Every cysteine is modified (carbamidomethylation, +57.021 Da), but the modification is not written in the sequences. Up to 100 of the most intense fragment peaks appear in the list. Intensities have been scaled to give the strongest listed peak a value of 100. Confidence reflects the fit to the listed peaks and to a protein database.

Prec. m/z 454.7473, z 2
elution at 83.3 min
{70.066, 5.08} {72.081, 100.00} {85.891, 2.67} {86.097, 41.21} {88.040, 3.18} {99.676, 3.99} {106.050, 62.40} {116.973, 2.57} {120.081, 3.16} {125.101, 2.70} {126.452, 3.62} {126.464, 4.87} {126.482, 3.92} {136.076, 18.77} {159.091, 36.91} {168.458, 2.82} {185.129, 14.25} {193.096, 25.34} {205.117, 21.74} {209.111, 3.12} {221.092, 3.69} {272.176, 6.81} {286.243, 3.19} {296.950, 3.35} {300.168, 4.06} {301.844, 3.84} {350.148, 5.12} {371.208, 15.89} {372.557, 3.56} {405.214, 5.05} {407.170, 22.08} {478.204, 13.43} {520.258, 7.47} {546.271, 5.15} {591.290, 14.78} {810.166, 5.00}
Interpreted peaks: {"106.050": "y1 +S", "205.117": "y2 +V", "221.092": "b2 +GY", "407.170": "b3 +W", "520.258": "b4 +I", "591.290": "b5 +A", "88.040": "y1-H2O", "193.096": "a2", "185.129": "internal-IA", "272.176": "internal-WI-CO", "300.168": "internal-WI", "350.148": "internal-YW", "371.208": "internal-WIA", "72.081": "immonium V", "86.097": "immonium L/I", "136.076": "immonium Y", "159.091": "immonium W"}
Assignment: GYWIAIVS - 98%
PTMs: none
Formula: C45H65N9O11
Error: -0.3 ppm
Bonds covered: 6 of 7
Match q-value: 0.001
From protein: Rab GDP dissociation inhibitor (SMACR_01701, A0A8S9A132)
Peptide ends: one end was not made by the enzyme
Residues whose order the peaks leave open: G1-Y2

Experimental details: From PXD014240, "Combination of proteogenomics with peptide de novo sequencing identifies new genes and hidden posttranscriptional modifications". The analysed material came from Sordaria macrospora. Conditions of this sample: strain: R19027 (wild type); genotype: wild type; genome: PRJNA391581; material: mycelium; time: 7 days; medium: BMM liquid medium; method: trypsin digestion, pH 8. Digestion was done with trypsin.